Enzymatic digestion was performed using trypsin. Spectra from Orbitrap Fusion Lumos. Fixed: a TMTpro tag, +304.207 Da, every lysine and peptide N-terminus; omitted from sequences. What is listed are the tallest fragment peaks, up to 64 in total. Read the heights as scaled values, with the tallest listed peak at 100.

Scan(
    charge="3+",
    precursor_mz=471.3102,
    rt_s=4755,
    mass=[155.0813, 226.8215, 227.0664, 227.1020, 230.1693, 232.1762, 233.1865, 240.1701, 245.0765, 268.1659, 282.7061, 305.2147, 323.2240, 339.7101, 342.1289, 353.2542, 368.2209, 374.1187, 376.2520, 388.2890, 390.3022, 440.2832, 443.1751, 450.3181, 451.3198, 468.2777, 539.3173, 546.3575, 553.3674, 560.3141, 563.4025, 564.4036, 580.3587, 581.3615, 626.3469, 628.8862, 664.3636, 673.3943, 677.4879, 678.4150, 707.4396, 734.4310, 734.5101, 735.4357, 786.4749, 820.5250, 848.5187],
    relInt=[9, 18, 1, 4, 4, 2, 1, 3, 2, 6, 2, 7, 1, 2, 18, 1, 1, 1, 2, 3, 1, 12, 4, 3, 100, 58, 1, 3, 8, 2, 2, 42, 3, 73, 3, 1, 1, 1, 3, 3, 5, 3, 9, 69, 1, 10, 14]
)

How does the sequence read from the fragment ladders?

The neutral mass calculated from the precursor m/z 471.3102 and charge 3+ is 1410.909 Da.

y series | from C-terminus | start H2O + H+ (19.018):
y1 451.3198: +432.3020 = K(+304.21)
y2 564.4036: +113.0838 = L/I
y3 677.4879: +113.0843 = L/I
y4 734.5101: +57.0222 = G
From the final y ion to the whole peptide (MH+): 677.41 = an unassigned stretch

For the b series, read from the N-terminus and start from a proton (1.007):
b1 468.2777: +467.2704 = Y with the terminal +304.21
b2 581.3615: +113.0838 = L/I
b3 678.4150: +97.0535 = P
b4 735.4357: +57.0207 = G
b5 848.5187: +113.0830 = L/I
End of the b ladder to MH+ - H2O: 545.39 = a gap that fits K(+304.21) + L/I (order open)

Match = YLPGLIK, mass (calc.) = 1410.910 Da. The steps do not tell L from I, so the letters chosen there are not shown by the ladders.

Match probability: 0.99
Identified fragments: 155.0813 = internal-PG, 268.1659 = internal-LPG, 282.7061 = y2^2, 305.2147 = cleaved tag, 440.2832 = a1, 451.3198 = y1, 468.2777 = b1, 553.3674 = a2, 564.4036 = y2, 581.3615 = b2, 677.4879 = y3, 678.4150 = b3, 707.4396 = a4, 734.5101 = y4, 735.4357 = b4, 820.5250 = a5, 848.5187 = b5